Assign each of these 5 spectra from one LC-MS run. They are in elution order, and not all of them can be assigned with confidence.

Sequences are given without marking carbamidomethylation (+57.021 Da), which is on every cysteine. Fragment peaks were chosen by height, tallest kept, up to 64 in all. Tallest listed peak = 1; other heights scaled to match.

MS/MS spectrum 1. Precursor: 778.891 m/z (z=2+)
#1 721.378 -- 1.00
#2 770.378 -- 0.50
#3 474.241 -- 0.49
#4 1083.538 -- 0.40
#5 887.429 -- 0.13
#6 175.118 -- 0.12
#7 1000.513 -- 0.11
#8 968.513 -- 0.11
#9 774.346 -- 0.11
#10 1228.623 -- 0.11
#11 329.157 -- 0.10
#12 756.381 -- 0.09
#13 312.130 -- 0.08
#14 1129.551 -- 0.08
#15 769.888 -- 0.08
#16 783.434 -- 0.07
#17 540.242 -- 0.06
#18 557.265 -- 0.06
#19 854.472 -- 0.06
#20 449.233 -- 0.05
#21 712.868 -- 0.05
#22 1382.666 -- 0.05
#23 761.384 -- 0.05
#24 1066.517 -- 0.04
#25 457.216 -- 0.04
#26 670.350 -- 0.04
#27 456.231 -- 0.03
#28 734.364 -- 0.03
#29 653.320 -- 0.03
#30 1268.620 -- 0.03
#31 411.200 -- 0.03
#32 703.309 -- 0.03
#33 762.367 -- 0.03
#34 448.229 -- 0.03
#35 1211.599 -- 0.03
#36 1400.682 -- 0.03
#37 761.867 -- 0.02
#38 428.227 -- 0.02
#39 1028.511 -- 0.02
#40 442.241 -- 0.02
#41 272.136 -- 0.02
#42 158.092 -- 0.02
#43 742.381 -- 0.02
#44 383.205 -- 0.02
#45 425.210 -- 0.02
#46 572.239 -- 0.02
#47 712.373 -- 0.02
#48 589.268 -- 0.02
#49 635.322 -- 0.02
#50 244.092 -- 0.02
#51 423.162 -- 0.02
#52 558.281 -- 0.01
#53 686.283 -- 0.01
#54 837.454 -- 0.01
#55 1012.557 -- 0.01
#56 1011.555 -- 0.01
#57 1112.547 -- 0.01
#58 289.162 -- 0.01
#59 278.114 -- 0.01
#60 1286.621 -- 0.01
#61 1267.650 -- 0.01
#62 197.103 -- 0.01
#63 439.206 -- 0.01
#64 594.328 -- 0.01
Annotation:
175.118: y_1
289.162: y_2
474.241: y_4
589.268: y_5
703.309: y_6
774.346: y_7
887.429: y_8
1000.513: y_9
1129.551: y_10
1228.623: y_11
721.378: y_13++
329.157: b_3
428.227: b_4
557.265: b_5
670.350: b_6
783.434: b_7
854.472: b_8
968.513: b_9
1083.538: b_10
1211.599: b_11
1268.620: b_12
1382.666: b_13
158.092: y_1-NH3
272.136: y_2-NH3
456.231: y_4-H2O
457.216: y_4-NH3
572.239: y_5-NH3
686.283: y_6-NH3
712.373: y_13-H2O++
712.868: y_13-NH3++
312.130: b_3-NH3
411.200: b_4-NH3
540.242: b_5-NH3
653.320: b_6-NH3
1066.517: b_10-NH3
769.888: prec-H2O++
770.378: prec-NH3++
244.092: internal-DQ
442.241: internal-GRVE
Top hit: N(deam)GRVEIIANDQGNR [good, 90%]
Mods: deamidation on N1

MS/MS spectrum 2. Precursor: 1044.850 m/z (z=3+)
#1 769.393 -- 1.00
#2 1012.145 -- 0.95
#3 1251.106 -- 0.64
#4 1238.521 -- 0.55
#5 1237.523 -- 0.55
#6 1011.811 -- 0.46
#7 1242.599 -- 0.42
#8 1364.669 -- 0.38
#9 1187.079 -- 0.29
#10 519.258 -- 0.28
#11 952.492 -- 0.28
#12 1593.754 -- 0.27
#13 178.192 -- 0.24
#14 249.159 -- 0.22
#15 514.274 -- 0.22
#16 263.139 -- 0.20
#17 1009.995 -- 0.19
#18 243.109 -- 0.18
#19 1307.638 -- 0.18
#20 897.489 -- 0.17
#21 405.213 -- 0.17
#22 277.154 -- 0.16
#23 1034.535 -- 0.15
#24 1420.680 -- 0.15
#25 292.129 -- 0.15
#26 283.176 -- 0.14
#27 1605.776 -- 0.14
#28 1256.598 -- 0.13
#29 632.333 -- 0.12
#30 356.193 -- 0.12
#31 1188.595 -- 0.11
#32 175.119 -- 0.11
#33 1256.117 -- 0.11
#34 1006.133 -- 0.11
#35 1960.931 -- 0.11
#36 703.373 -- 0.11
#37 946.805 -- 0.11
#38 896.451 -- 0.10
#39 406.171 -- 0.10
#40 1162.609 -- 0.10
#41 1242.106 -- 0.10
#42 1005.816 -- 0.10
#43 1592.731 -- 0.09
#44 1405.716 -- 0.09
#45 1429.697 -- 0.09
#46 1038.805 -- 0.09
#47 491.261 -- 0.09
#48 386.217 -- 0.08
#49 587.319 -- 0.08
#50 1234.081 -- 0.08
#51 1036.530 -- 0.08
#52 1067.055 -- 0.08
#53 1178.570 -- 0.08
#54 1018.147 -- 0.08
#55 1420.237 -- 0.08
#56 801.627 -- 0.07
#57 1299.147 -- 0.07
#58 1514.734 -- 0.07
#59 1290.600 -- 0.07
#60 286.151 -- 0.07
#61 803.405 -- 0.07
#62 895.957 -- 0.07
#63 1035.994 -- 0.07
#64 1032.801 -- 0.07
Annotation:
175.119: y_1
514.274: y_5
769.393: y_8
897.489: y_9
1034.535: y_10
1162.609: y_11
1405.716: y_14
703.373: y_14++
803.405: y_16++
895.957: y_18++
952.492: y_19++
1009.995: y_20++
1187.079: y_24++
1251.106: y_25++
1307.638: y_26++
1364.669: y_27++
277.154: b_2
405.213: b_3
519.258: b_4
632.333: b_5
1178.570: y_24-NH3++
1242.106: y_25-H2O++
1242.599: y_25-NH3++
1299.147: y_26-NH3++
249.159: a_2
491.261: a_4
243.109: internal-QN
292.129: internal-YQ
356.193: internal-QNI
406.171: internal-YQN
896.451: y_18++ 13C
Top hit: IYQNIQD(-h2o)GSLDLNAAESGVQHKPSAPQGGR [fair, 65%]; IYQNIQDGS(-h2o)LDLNAAESGVQHKPSAPQGGR [speculative, 15%]; IYQNIQDGSLD(-h2o)LNAAESGVQHKPSAPQGGR [speculative, 5%]
The peaks do not settle the modification site.

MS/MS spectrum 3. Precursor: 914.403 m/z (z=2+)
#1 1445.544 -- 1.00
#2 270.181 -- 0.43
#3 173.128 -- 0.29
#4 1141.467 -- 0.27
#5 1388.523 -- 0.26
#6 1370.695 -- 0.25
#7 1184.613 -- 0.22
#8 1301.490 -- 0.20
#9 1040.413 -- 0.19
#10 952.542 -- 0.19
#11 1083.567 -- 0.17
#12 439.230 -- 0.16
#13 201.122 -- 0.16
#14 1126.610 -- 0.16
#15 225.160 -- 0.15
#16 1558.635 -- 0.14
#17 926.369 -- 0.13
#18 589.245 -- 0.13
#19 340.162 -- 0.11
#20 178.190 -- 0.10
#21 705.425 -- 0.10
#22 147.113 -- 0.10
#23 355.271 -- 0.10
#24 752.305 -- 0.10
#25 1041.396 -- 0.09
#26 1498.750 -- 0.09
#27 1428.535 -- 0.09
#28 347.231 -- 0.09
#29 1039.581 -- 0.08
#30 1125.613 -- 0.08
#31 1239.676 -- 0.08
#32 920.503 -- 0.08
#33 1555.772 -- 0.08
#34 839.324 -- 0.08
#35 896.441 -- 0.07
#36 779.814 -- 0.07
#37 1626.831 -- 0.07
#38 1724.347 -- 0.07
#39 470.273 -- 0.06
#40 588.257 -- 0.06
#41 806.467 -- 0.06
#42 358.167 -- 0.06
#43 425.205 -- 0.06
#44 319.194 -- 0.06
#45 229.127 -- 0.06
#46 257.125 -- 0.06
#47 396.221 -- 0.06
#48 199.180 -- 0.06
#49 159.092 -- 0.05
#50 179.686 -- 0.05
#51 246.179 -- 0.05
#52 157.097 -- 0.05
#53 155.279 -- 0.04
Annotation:
589.245: y_5
752.305: y_6
926.369: y_8
1040.413: y_9
1141.467: y_10
1301.490: y_11
1388.523: y_12
1445.544: y_13
1558.635: y_14
779.814: y_14++
157.097: b_2
270.181: b_3
Top hit: VGLIGSCTNSSYED(-h2o)MGR [fair, 75%]; VGLIGSCTNSSYE(-h2o)DMGR [speculative, 10%]
The peaks do not settle the modification site.

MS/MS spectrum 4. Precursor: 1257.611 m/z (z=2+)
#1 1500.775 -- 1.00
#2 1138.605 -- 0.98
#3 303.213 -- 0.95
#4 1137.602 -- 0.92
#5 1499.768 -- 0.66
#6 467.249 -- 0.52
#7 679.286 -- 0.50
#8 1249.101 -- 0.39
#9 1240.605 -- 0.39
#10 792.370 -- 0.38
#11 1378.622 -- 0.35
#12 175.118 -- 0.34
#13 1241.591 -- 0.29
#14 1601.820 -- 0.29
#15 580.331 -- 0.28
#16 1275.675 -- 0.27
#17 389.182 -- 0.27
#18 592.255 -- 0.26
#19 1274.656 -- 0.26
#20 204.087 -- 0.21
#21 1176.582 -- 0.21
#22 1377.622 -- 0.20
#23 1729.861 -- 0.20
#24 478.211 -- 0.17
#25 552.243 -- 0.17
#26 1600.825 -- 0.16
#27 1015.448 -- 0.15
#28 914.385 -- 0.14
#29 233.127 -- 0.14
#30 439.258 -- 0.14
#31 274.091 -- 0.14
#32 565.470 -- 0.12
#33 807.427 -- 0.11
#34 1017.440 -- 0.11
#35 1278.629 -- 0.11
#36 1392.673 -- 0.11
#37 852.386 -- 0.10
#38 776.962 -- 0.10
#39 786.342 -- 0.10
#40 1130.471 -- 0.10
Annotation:
175.118: y_1
303.213: y_2
1137.602: y_9
1274.656: y_10
1499.768: y_12
1600.825: y_13
552.243: b_4
786.342: b_6
1015.448: b_8
1377.622: b_11
233.127: a_2
1249.101: prec-NH3++
389.182: internal-PYQ
1138.605: y_9 13C
1500.775: y_12 13C
1601.820: y_13 13C
Top hit: YPYQSFQTPQHPSFLFQDKR [good, 90%]
Mods: none

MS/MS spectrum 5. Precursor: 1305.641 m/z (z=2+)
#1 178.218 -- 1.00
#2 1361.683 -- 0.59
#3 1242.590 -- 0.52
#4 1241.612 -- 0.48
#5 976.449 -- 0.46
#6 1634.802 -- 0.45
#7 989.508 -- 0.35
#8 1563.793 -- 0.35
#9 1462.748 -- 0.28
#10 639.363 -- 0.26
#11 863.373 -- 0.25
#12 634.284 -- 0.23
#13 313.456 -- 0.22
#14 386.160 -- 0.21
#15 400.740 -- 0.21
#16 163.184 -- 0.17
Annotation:
989.508: y_9
1361.683: y_12
1462.748: y_13
1563.793: y_14
1634.802: y_15
634.284: b_6
863.373: b_8
976.449: b_9
Top hit: GHN(-nh3)GWVTQIATTPQFPDMILSASR [speculative, 25%]; GHNGWVTQ(-nh3)IATTPQFPDMILSASR [speculative, 10%]
The peaks do not settle the modification site.

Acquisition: The sample was prepared from Homo sapiens. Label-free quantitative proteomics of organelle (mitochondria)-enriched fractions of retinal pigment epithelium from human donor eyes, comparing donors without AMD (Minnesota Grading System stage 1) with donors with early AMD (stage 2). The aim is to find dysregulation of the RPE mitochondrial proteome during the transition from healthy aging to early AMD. Conditions of this sample: material: retinal pigment epithelium, organelle-enriched fraction; clinical group: early AMD (Minnesota Grading System stage 2). Digest: trypsin. Run on Orbitrap Fusion Lumos.